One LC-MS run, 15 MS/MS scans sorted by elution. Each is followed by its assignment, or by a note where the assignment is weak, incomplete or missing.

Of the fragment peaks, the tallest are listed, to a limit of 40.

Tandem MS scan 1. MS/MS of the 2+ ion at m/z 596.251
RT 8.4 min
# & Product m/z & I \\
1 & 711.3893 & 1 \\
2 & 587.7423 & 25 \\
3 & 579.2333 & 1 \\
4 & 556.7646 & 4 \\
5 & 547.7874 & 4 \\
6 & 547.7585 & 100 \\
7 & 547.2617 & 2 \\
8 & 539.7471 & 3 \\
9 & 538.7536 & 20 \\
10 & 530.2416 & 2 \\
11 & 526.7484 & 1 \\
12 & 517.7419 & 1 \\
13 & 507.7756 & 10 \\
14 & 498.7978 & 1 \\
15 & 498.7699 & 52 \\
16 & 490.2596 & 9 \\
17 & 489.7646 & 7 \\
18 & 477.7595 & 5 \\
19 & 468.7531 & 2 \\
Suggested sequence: QRS[Phospho]IS[Phospho]ERR
Confidence: 60%
Precursor neutral mass: 1190.487 Da
Peak identities: 547.2617 is precursor-H3PO4++, 587.7423 is precursor-NH3++

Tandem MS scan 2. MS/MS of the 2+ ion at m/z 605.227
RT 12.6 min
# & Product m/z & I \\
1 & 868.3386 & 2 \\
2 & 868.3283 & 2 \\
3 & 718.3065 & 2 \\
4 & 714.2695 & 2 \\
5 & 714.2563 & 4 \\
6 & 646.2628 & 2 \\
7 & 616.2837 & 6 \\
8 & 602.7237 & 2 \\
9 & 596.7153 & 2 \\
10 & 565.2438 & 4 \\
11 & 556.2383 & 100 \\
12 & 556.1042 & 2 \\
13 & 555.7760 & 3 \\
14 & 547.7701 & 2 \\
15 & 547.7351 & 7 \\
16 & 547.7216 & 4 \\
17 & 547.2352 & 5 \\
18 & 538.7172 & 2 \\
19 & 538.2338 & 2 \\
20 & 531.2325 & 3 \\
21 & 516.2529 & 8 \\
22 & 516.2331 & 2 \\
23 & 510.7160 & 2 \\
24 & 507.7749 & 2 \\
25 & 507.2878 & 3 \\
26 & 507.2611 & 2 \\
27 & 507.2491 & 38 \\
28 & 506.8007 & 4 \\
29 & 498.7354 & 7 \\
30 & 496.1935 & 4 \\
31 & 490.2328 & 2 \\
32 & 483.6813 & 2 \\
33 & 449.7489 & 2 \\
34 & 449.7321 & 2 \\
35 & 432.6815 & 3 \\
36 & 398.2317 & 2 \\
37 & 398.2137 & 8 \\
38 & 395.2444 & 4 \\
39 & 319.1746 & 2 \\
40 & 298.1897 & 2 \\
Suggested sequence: DFNRT[Phospho]PGS[Phospho]R
Confidence: 90%
Formula: C43H70N16O21P2
Species: Homo sapiens
Precursor neutral mass: 1208.439 Da
Peak identities: 398.2137 is y4-H3PO4, 496.1935 is y4, 538.7172 is y8-H2O++, 547.7216 is y8++, 556.2383 is precursor-H3PO4++, 596.7153 is precursor-NH3++, 616.2837 is b5-H3PO4, 714.2563 is b5, 868.3386 is b7

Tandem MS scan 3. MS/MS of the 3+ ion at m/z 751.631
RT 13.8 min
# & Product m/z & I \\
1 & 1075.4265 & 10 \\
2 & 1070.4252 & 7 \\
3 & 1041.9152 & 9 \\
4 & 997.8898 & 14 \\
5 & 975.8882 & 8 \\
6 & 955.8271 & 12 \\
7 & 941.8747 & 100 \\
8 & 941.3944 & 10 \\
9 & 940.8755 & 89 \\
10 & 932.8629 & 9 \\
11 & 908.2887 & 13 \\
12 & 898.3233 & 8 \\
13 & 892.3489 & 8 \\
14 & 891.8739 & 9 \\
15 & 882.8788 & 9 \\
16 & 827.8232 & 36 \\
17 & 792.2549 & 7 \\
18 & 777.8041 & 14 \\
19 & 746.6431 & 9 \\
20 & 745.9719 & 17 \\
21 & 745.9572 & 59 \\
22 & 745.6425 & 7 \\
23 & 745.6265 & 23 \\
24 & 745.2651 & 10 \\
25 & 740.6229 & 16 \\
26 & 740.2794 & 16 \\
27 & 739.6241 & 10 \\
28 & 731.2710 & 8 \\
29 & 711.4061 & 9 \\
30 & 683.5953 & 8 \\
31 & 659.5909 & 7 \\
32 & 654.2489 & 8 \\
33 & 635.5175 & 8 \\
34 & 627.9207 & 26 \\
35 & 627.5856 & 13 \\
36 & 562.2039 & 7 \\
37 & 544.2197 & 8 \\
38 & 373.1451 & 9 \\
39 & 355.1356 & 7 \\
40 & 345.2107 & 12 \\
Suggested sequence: NGSNPETTTSGGC[Carbamidomethyl]HS[Phospho]PEDTPK
Confidence: 75%
Precursor neutral mass: 2251.871 Da
Peak identities: 345.2107 is y3, 355.1356 is b4-H2O, 373.1451 is b4, 745.6265 is precursor-H2O+++, 745.9572 is precursor-NH3+++, 827.8232 is y15++, 891.8739 is y17-H3PO4++, 892.3489 is y16++, 940.8755 is y17++, 997.8898 is y18++

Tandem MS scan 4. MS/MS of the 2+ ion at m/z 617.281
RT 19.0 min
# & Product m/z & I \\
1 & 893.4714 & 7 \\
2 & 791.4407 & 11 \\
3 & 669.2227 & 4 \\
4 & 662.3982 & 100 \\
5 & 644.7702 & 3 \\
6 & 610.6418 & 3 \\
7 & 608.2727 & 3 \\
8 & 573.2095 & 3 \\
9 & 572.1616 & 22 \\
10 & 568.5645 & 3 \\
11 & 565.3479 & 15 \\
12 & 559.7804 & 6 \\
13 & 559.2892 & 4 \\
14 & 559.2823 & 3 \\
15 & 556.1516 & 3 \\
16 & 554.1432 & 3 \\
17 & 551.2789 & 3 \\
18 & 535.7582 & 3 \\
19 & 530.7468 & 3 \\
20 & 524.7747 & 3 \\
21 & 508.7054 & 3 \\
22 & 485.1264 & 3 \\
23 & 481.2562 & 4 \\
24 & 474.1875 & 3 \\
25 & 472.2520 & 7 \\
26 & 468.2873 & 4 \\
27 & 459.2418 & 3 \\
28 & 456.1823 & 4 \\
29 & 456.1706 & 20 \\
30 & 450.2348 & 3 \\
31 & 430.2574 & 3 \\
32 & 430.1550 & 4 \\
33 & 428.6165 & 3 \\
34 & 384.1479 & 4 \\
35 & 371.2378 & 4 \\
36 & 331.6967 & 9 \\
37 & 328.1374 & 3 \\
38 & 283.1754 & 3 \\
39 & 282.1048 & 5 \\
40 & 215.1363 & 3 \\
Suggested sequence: SSS[Phospho]TEPPPPVR
Confidence: 70%
Could also be: SSST[Phospho]EPPPPVR, 20%; SS[Phospho]STEPPPPVR, 5%
Species: Homo sapiens
Precursor neutral mass: 1232.547 Da
Peak identities under the best match: 283.1754 is y5++, 331.6967 is y6++, 371.2378 is y3, 468.2873 is y4, 474.1875 is b5-H3PO4, 481.2562 is y9-H3PO4++, 485.1264 is int SS[Phospho]TE, 524.7747 is y10-H3PO4++, 554.1432 is b5-H2O, 565.3479 is y5, 572.1616 is b5, 608.2727 is precursor-H2O++, 662.3982 is y6, 669.2227 is b6, 791.4407 is y7

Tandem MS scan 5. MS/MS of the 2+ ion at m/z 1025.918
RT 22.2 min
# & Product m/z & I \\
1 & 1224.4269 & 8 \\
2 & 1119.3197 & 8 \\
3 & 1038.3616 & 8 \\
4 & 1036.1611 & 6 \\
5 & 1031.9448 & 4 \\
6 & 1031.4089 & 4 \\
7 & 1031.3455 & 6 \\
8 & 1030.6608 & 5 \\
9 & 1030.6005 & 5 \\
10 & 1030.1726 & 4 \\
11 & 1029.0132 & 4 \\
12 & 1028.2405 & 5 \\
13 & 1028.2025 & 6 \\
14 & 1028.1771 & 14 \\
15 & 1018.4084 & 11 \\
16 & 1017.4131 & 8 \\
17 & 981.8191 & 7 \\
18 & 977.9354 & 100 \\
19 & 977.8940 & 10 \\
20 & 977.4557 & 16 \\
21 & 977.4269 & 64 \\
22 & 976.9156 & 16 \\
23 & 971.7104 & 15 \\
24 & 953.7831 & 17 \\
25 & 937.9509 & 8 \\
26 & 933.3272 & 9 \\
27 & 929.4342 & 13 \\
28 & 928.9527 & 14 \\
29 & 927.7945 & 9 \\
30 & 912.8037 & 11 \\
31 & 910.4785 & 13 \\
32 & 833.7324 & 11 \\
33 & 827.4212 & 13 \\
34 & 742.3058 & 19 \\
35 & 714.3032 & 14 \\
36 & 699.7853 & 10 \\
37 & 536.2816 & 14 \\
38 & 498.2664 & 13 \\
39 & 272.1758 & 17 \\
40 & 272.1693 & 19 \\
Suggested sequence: RRFS[Phospho]DS[Phospho]EGEETVPEPR
Confidence: 80%
Could also be: RRFS[Phospho]DSEGEET[Phospho]VPEPR, 10%
Species: Homo sapiens
Precursor neutral mass: 2049.821 Da
Peak identities under the best match: 272.1693 is y2, 498.2664 is y4, 742.3058 is b5, 827.4212 is y7, 976.9156 is precursor-H3PO4++, 1017.4131 is precursor-NH3++, 1038.3616 is b7, 1224.4269 is b9

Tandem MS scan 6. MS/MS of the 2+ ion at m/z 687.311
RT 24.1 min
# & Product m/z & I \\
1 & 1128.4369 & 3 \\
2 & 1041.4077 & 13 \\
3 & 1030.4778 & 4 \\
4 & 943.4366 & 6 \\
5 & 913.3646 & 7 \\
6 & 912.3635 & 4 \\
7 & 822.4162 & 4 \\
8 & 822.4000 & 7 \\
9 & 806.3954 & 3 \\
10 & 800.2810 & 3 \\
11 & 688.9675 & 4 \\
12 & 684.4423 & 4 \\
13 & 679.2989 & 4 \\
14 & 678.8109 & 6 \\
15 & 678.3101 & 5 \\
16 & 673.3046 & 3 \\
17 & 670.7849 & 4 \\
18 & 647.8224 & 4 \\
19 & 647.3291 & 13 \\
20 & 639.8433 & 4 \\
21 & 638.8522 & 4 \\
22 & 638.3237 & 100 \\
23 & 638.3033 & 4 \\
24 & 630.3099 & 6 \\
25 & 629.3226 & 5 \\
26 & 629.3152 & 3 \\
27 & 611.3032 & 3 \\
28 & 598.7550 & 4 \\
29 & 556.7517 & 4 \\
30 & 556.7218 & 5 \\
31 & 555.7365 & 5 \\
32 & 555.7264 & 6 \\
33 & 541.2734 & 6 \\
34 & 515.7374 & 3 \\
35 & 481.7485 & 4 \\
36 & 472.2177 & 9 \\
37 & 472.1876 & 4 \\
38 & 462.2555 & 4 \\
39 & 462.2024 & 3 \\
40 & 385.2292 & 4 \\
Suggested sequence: RLDS[Phospho]SC[Carbamidomethyl]LESVK
Confidence: 85%
Could also be: RLDSS[Phospho]C[Carbamidomethyl]LESVK, 10%
Formula: C52H93N16O23PS
Species: Homo sapiens
Precursor neutral mass: 1372.607 Da
Peak identities under the best match: 462.2555 is y4, 472.2177 is b8-H3PO4++, 515.7374 is b9-H3PO4++, 541.2734 is b5-H3PO4, 638.3237 is precursor-H3PO4++, 678.3101 is precursor-H2O++, 678.8109 is precursor-H2O++ iso1, 822.4000 is y7, 912.3635 is b7, 943.4366 is b8-H3PO4, 1041.4077 is b8, 1128.4369 is b9

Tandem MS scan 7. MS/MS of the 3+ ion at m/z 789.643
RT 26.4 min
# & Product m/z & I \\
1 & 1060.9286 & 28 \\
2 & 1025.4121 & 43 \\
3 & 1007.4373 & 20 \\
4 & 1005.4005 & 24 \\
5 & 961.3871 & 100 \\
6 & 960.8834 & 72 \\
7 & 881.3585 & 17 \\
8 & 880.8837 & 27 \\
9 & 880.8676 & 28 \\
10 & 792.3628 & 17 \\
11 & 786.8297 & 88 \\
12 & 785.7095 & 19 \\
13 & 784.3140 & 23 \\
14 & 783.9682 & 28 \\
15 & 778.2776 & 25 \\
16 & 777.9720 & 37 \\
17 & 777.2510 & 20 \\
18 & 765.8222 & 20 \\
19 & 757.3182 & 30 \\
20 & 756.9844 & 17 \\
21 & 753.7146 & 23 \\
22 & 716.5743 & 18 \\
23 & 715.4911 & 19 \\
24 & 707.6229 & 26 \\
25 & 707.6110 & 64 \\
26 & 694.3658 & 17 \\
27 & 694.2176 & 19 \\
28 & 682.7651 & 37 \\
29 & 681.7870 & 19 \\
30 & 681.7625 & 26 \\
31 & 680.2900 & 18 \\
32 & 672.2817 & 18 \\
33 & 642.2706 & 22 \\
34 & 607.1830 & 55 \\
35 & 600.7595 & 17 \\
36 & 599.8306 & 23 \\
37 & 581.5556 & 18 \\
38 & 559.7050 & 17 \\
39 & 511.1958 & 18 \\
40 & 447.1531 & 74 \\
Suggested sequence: DMAEC[Carbamidomethyl]STPLPEDC[Carbamidomethyl]S[Phospho]PTHSPR
Confidence: 80%
Could also be: DMAEC[Carbamidomethyl]STPLPEDC[Carbamidomethyl]SPTHS[Phospho]PR, 5%
Species: Homo sapiens
Precursor neutral mass: 2365.907 Da
Peak identities under the best match: 447.1531 is b4, 511.1958 is y8++, 559.7050 is y9-H2O++, 607.1830 is b5, 681.7625 is y11++, 694.2176 is b6, 694.3658 is y6, 707.6229 is y18+++, 756.9844 is precursor-H3PO4+++, 757.3182 is precursor-H3PO4+++ iso1, 777.2510 is b7-H2O, 783.9682 is precursor-NH3+++, 786.8297 is y13++, 880.8676 is y15++, 960.8834 is y16++, 961.3871 is y16++ iso1, 1005.4005 is b9, 1025.4121 is y17++, 1060.9286 is y18++

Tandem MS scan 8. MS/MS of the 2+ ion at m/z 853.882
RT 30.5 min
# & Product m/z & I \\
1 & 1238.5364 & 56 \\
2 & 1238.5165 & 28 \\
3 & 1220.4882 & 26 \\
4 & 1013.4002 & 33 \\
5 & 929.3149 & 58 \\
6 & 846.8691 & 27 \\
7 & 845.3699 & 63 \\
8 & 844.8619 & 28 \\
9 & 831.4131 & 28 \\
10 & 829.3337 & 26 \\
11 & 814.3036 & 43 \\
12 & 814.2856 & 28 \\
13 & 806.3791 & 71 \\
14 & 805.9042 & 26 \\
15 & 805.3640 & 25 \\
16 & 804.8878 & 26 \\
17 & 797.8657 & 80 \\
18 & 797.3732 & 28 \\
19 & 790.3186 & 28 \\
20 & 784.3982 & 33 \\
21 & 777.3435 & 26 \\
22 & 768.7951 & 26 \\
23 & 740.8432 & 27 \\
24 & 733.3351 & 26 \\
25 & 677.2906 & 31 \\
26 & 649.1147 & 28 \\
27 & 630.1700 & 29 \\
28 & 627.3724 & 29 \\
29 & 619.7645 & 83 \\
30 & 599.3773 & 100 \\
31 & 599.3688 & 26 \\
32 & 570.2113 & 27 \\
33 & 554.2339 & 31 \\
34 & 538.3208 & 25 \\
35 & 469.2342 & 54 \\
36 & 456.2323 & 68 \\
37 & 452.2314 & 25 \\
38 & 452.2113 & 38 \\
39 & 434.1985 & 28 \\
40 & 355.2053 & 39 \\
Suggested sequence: GPSLNPVLDY[Phospho]DHGSR
Confidence: 90%
Formula: C70H108N21O27P
Species: Homo sapiens
Precursor neutral mass: 1705.749 Da
Peak identities: 452.2113 is b5-NH3, 456.2323 is y4, 469.2342 is b5, 554.2339 is y5-NH3, 619.7645 is y10++, 733.3351 is y12++, 804.8878 is precursor-H3PO4++, 814.2856 is y6, 844.8619 is precursor-H2O++, 845.3699 is precursor-NH3++, 929.3149 is y7, 1220.4882 is y10-H2O, 1238.5165 is y10

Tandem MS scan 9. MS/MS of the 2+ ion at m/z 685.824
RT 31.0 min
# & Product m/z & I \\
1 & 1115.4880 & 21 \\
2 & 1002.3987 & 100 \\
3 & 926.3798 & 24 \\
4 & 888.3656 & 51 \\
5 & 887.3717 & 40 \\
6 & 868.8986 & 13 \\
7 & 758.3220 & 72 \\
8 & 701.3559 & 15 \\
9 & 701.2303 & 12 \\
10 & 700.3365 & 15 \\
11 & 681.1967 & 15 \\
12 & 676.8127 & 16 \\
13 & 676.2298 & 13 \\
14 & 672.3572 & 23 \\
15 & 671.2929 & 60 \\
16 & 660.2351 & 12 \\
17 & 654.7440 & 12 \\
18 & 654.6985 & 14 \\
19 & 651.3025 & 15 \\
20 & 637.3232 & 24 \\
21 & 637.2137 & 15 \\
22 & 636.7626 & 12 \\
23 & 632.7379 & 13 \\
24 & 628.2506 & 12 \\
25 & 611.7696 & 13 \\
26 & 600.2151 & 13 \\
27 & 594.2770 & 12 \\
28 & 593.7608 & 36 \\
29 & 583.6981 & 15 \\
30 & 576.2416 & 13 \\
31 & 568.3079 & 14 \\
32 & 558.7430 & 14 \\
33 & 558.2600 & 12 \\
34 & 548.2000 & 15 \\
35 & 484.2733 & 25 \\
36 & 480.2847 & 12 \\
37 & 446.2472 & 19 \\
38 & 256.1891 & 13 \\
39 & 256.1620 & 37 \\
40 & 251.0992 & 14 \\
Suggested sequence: ALALDESPY[Phospho]GVR
Confidence: 99%
Formula: C57H92N15O22P
Species: Homo sapiens
Precursor neutral mass: 1369.633 Da
Peak identities: 256.1620 is b3, 484.2733 is b5, 593.7608 is y10++, 671.2929 is y5, 676.8127 is precursor-H2O++, 758.3220 is y6, 887.3717 is y7, 1002.3987 is y8, 1115.4880 is y9

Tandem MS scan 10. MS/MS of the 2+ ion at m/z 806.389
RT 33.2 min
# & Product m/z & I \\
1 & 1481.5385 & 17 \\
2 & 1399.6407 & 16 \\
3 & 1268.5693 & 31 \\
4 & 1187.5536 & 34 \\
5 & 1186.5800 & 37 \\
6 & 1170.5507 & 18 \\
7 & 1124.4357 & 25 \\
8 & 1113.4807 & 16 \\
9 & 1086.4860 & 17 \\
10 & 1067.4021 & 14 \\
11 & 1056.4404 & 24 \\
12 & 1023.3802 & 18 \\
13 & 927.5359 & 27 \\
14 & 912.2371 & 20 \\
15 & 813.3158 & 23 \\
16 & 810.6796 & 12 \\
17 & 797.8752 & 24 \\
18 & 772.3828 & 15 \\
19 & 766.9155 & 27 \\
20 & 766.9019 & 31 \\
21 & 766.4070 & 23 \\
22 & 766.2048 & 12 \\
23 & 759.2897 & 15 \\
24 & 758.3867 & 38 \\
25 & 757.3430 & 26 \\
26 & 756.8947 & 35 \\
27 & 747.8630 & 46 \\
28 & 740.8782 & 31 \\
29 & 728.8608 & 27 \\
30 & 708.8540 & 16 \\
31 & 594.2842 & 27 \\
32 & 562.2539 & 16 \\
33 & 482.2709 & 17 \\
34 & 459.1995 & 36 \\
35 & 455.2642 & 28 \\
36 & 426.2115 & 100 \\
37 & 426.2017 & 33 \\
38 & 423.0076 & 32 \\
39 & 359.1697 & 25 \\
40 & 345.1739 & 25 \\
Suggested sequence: GRPDPYAY[Phospho]IPLNR
Confidence: 45%
Could also be: GRPDPY[Phospho]AYIPLNR, 15%
Precursor neutral mass: 1610.763 Da
Peak identities under the best match: 426.2115 is b4, 482.2709 is y4-NH3, 797.8752 is precursor-NH3++, 1113.4807 is b9, 1186.5800 is y9

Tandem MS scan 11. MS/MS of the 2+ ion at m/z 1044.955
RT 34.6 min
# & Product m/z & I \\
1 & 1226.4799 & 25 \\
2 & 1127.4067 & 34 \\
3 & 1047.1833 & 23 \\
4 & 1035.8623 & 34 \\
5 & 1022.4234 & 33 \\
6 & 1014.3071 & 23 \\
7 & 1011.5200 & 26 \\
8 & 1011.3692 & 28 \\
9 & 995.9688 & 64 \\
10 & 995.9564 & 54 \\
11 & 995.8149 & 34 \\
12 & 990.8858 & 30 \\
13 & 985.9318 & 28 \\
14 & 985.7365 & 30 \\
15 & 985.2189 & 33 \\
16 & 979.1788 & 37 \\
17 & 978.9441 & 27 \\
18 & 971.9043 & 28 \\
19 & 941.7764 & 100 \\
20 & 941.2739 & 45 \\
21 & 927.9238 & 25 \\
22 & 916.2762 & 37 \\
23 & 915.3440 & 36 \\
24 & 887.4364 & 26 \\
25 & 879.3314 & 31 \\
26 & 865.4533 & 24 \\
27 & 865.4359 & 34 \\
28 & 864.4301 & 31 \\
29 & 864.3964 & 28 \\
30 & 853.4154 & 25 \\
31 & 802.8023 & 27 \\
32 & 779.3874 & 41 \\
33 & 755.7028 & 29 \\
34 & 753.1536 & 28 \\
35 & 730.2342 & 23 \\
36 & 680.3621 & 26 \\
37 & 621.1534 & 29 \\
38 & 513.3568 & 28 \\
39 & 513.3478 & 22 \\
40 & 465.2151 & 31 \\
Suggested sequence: S[Phospho]MGTGDTPGLEVPSS[Phospho]PLRK
Confidence: 30%
Could also be: SMGTGDT[Phospho]PGLEVPSS[Phospho]PLRK, 15%; S[Phospho]MGTGDTPGLEVPS[Phospho]SPLRK, 5%
Precursor neutral mass: 2087.895 Da
Peak identities under the best match: 513.3478 is y4, 680.3621 is y5, 779.3874 is y14-H2O++, 864.4301 is y7, 887.4364 is y17-NH3++, 971.9043 is b18++, 995.9688 is precursor-H3PO4++

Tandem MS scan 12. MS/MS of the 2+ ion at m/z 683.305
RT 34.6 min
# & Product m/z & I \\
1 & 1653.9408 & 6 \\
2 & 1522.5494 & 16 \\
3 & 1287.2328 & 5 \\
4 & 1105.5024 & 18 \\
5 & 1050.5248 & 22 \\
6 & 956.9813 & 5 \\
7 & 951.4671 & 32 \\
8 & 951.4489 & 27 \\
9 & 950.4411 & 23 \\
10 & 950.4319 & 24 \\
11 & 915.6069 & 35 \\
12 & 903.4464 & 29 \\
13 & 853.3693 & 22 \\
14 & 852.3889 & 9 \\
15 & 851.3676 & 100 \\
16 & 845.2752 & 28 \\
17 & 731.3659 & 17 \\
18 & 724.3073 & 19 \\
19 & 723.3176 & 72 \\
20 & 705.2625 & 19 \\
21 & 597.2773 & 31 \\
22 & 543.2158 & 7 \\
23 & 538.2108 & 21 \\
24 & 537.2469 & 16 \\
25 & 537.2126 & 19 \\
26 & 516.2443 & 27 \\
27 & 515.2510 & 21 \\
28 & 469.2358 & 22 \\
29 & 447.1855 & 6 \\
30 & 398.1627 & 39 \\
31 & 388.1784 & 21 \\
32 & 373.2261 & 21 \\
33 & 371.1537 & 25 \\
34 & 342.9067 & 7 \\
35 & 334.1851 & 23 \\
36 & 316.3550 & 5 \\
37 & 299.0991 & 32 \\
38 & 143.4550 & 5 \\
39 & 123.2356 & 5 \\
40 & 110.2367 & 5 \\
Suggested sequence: DGGSVVGASVFY[Phospho]K
Confidence: 90%
Formula: C58H89N14O22P
Species: Homo sapiens
Precursor neutral mass: 1364.595 Da
Peak identities: 299.0991 is b4-H2O, 398.1627 is b5-H2O, 515.2510 is b6, 516.2443 is y9-H2O++, 537.2126 is y3, 597.2773 is y11++, 723.3176 is y5, 851.3676 is y7, 950.4411 is y8, 951.4489 is y8 iso1

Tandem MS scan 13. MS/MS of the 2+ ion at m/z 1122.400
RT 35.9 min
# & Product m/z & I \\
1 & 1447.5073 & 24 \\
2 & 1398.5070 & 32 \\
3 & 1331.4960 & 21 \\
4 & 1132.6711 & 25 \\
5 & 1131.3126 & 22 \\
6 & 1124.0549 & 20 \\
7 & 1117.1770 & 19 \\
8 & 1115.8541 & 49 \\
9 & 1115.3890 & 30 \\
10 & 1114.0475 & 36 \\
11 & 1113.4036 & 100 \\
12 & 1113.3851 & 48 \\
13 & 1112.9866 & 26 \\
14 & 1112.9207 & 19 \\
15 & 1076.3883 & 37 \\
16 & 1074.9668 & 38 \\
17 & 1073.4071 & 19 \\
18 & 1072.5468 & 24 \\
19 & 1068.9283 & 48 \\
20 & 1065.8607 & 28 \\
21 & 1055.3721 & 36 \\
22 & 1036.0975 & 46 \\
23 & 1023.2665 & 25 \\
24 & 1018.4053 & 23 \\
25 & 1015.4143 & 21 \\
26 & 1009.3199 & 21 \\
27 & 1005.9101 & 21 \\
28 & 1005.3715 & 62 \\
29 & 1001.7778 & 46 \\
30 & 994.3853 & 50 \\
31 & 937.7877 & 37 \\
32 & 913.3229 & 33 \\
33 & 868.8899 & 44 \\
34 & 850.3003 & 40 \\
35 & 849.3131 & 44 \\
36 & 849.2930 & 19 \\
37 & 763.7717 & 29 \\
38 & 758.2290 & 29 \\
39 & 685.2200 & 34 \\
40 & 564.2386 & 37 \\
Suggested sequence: SM[Oxidation]GYDDLDYGMMSDY[Phospho]GTAR
Confidence: 55%
Could also be: SM[Oxidation]GYDDLDYGMMS[Phospho]DYGTAR, 25%; SM[Oxidation]GYDDLDYGMMSDYGT[Phospho]AR, 10%
Species: Homo sapiens
Precursor neutral mass: 2242.785 Da
Peak identities under the best match: 685.2200 is b6, 849.3131 is y7, 913.3229 is b8, 1005.3715 is y17++, 1073.4071 is precursor-H3PO4++, 1076.3883 is b9, 1113.4036 is precursor-H2O++, 1115.3890 is b10-H2O, 1331.4960 is y11

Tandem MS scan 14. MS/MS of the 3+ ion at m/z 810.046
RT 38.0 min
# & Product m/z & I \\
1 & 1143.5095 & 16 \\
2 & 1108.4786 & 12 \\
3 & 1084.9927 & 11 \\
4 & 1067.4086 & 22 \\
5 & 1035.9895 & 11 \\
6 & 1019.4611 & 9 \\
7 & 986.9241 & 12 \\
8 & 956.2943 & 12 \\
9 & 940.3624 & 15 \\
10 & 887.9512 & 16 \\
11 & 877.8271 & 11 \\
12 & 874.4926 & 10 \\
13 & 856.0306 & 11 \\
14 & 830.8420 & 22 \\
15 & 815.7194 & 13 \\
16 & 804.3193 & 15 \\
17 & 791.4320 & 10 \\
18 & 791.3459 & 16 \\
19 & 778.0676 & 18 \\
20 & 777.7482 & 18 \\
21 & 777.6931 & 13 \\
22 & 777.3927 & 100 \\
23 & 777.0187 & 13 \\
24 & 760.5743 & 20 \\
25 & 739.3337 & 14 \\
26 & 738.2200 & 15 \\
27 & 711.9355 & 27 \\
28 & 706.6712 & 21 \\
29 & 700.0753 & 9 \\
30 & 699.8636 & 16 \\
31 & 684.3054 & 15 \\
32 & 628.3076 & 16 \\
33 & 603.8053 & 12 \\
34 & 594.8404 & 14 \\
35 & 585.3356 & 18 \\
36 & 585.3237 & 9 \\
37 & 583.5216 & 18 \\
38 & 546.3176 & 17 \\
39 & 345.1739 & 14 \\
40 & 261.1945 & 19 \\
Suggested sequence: VIKDEALSDGDDLRDFPS[Phospho]DLK
Confidence: 45%
Could also be: VIKDEALS[Phospho]DGDDLRDFPSDLK, 10%
Precursor neutral mass: 2427.116 Da
Peak identities under the best match: 585.3237 is b5, 739.3337 is y19+++, 777.3927 is precursor-H3PO4+++, 986.9241 is y17++, 1035.9895 is b19-H3PO4++, 1084.9927 is b19++, 1108.4786 is y19++

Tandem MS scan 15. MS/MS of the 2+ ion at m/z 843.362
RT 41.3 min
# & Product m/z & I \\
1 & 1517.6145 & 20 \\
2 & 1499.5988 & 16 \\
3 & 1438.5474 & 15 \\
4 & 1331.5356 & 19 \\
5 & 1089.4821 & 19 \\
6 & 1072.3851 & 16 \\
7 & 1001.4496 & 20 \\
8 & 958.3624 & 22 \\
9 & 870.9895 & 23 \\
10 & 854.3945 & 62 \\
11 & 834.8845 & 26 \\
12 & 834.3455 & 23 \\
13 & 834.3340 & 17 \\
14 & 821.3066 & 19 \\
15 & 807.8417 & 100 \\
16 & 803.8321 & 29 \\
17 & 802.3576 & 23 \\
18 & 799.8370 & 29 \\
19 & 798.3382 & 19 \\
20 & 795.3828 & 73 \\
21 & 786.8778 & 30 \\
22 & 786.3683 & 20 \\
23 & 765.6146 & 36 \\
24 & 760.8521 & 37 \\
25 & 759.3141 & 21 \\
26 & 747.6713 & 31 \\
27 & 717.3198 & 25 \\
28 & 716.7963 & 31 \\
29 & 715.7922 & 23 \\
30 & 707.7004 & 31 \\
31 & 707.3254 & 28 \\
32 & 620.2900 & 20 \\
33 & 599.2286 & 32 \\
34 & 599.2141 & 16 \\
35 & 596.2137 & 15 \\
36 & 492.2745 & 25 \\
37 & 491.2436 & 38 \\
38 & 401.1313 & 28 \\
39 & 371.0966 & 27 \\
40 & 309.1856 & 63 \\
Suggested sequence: APSVY[Phospho]SFFSEEGTGK
Confidence: 70%
Could also be: APSVYS[Phospho]FFSEEGTGK, 25%
Species: Homo sapiens
Precursor neutral mass: 1684.709 Da
Peak identities under the best match: 491.2436 is y5, 620.2900 is y6, 707.3254 is y7, 715.7922 is y12++, 759.3141 is y13++, 807.8417 is y14++, 834.3455 is precursor-H2O++, 854.3945 is y8, 1001.4496 is y9, 1331.5356 is y11, 1499.5988 is y13-H2O, 1517.6145 is y13

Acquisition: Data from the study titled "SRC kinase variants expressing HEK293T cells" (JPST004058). Origin (species): Homo sapiens. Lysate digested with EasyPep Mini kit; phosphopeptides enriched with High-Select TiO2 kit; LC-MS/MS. Sample conditions: strain: HEK293T; material: cell lysate; extract: TiO2 phosphopeptide enrichment. Digestion of the proteins employed trypsin.